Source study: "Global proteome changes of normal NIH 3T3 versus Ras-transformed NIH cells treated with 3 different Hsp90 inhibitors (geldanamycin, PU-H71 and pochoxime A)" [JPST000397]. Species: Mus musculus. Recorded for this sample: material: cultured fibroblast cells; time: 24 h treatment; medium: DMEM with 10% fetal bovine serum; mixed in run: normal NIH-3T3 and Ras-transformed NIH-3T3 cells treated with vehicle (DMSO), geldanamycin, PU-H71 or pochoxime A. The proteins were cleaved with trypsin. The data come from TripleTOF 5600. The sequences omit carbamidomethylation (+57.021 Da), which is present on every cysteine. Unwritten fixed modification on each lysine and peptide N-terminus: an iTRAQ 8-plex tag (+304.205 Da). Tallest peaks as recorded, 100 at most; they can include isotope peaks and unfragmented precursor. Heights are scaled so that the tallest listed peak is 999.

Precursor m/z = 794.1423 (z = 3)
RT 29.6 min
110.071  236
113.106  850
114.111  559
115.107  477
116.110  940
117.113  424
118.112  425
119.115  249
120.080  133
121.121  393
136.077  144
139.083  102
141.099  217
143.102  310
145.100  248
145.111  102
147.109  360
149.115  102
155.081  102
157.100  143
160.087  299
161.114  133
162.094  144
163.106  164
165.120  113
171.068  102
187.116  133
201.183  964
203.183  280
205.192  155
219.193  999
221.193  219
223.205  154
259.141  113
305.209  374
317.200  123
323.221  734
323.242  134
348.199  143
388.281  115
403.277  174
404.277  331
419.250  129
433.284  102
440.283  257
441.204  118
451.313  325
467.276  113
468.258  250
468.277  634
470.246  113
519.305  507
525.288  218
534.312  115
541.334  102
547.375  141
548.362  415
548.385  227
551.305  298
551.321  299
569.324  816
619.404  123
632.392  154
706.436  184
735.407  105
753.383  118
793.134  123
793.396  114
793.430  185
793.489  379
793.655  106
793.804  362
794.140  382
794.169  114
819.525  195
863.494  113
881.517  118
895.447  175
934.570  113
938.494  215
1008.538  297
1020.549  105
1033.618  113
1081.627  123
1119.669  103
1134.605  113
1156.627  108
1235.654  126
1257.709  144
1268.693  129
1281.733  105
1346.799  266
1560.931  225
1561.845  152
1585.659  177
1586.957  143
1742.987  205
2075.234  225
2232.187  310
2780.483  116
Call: VDLKGPEVDISAPK
Confidence: 0.90
Modified residues: only the fixed ones
Theoretical neutral mass: 2379.4141 Da
Bond coverage: 9 of 13
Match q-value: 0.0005
From protein: AHNAK nucleoprotein (Ahnak, E9Q616)
Measured neutral mass: 2379.405 Da
Order not shown by the fragments: K4-E7, V8-D9
Explained peaks: 116.110 reporter; 113.106 reporter; 114.111 reporter; 519.305 b2; 115.107 reporter; 118.112 reporter; 117.113 reporter; 548.362 y2; 121.121 reporter; 794.140 precursor(3+); 305.209 whole tag; 404.277 b1; 451.313 y1; 119.115 reporter; 819.525 y5; 706.436 y4; 632.392 b3; 619.404 y3; 881.517 b11(2+); 1033.618 y7